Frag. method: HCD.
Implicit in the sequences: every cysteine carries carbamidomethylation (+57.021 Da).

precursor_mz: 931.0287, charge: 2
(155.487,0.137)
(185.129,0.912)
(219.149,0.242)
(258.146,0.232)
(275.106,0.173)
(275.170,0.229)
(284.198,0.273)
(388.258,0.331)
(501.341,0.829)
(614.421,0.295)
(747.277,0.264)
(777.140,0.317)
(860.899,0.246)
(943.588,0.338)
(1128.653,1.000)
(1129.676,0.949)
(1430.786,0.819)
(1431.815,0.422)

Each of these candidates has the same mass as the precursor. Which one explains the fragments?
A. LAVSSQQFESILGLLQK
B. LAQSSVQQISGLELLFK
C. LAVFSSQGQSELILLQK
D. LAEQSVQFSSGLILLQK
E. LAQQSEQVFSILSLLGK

Option: C; peptide: LAVFSSQGQSELILLQK. Matches (b and y ions) = 5 for A, 1 for B, 9 for C, 5 for D and 1 for E.

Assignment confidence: almost certain, 99%
Fragment assignments: 275.17 = y2 +QK; 388.26 = y3 +L; 501.34 = y4 +L; 614.42 = y5 +I; 943.59 = y8 +SEL; 1128.65 = y10 +GQ; 1430.79 = y13 +SSQ; 185.13 = b2 +LA; 284.20 = b3 +V; 258.15 = y2-NH3